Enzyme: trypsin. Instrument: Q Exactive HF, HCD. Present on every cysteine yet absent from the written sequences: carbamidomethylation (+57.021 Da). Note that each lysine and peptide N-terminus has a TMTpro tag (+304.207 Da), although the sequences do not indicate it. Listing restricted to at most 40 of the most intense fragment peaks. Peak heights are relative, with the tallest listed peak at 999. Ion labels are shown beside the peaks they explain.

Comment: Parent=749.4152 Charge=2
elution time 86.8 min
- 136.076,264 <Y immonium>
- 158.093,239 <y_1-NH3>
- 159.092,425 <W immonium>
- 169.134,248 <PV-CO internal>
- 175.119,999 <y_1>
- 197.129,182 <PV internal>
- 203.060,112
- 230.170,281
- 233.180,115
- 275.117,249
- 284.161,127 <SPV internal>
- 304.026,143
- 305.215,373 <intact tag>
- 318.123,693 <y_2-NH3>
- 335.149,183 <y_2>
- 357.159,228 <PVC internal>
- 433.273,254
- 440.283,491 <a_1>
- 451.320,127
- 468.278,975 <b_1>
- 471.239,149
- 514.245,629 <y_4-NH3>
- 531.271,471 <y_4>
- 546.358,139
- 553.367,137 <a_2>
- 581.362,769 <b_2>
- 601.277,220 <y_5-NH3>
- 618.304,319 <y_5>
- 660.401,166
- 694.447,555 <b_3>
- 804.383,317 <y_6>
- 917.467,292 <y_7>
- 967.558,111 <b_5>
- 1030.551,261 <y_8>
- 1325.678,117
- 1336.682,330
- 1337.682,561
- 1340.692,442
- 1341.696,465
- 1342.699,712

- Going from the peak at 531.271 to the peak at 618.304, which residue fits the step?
  The gap amounts to 87.033; the matching residue is serine (S) at residue mass 87.032.

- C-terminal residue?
  That is arginine (R).

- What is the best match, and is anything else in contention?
  YIIWSPVCR (firm, 99%)

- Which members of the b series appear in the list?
  b1, b2, b3 and b5.